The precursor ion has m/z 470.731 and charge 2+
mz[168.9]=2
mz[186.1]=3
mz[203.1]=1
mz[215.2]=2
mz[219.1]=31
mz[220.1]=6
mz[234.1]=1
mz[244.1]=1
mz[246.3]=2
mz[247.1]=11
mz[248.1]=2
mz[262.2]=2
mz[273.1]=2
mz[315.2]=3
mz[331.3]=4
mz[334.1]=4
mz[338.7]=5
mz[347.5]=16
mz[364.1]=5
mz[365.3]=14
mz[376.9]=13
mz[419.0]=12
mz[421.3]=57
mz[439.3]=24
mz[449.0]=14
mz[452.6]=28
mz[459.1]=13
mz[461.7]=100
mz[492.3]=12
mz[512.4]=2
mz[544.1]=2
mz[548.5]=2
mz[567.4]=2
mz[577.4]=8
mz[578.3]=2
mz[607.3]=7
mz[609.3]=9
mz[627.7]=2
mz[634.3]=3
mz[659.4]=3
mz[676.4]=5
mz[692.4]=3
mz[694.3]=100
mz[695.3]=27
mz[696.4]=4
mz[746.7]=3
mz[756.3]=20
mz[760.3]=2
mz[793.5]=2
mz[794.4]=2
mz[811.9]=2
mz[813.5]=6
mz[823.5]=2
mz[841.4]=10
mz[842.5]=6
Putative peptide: VFSDKGC[Carbamidomethyl]K
Chance of being right: 0.99
PTMs: carbamidomethylation on C7 | Calculated mass: 939.4484 Da | Cleavages seen: 7 of 7 | From protein: Torsin-1A (TOR1A, O14656) | Protein positions: 313-320 | Organism: Homo sapiens | Measured neutral mass: 939.447 Da | Residues the ladder does not order: none
Interpreted peaks: y3 +GC[Carbamidomethyl]K (364.1); y4 +K (492.3); y5 +D (607.3); y6 +S (694.3); y7 +F (841.4); y7^2 (421.3); b2 +VF (247.1); b3 +S (334.1); b4 +D (449.0); b5 +K (577.4); b6 +G (634.3); b7 +C[Carbamidomethyl] (794.4); y6-H2O (676.4); y7-H2O (823.5); a2 (219.1); prec-H2O^2 (461.7); b5 isotope (578.3); y6 isotope (695.3); y7 isotope (842.5)

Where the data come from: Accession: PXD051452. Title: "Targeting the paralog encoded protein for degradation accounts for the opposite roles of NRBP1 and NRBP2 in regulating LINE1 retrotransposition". This sample is of Homo sapiens origin. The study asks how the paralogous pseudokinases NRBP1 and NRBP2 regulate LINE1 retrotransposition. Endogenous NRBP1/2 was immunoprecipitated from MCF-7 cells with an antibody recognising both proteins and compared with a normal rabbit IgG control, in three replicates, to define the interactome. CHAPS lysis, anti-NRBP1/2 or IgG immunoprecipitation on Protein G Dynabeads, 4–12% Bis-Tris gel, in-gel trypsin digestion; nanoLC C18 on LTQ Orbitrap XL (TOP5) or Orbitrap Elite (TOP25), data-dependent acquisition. Sample conditions: strain: MCF-7; material: cells; extract: immunoprecipitate, in-gel trypsin digest. Digestion of the proteins employed trypsin. MS2 resolution: low (0.5 m/z tolerance).